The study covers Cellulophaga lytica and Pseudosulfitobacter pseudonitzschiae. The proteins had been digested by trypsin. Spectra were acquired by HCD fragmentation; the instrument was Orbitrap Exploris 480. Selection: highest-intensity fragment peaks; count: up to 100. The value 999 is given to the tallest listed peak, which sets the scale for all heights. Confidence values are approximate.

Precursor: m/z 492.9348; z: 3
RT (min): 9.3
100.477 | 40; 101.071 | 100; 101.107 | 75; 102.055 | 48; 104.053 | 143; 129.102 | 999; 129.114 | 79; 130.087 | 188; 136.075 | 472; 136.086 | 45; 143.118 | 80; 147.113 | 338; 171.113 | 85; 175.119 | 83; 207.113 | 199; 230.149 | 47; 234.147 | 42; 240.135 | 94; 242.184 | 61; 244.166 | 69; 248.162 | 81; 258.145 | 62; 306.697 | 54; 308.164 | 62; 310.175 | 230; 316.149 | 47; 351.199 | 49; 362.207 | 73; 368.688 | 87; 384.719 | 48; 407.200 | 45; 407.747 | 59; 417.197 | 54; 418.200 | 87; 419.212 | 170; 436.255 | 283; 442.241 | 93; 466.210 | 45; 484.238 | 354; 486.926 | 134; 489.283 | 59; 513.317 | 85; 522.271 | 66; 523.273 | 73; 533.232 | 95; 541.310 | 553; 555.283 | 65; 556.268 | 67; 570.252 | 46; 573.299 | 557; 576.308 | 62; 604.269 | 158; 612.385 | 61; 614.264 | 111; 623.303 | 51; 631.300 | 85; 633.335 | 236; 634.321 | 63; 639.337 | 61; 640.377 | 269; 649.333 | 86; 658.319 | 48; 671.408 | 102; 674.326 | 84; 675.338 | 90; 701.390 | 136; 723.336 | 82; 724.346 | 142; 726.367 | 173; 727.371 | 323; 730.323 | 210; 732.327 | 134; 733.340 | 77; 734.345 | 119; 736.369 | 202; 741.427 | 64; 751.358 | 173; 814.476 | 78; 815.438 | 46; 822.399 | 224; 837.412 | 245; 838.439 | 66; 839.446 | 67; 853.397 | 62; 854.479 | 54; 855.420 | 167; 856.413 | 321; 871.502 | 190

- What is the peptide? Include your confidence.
  ERVGVVTSNKMEK, confident

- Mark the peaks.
  147.113 → y1
407.200 → y3
649.333 → y5
736.369 → y6
368.688 → y6²⁺
837.412 → y7
419.212 → y7²⁺
442.241 → b4
541.310 → b5
640.377 → b6
741.427 → b7
129.102 → y1-H2O
130.087 → y1-NH3
258.145 → y2-H2O
362.207 → b7-H2O²⁺
102.055 → a1
513.317 → a5
612.385 → a6
486.926 → prec-H2O³⁺
101.107 → imm. K
104.053 → imm. M
129.114 → imm. R

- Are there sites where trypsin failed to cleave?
  2 missed: after R2 and K10.

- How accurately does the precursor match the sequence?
  Theoretical m/z 492.9328; mass error +4.0 ppm.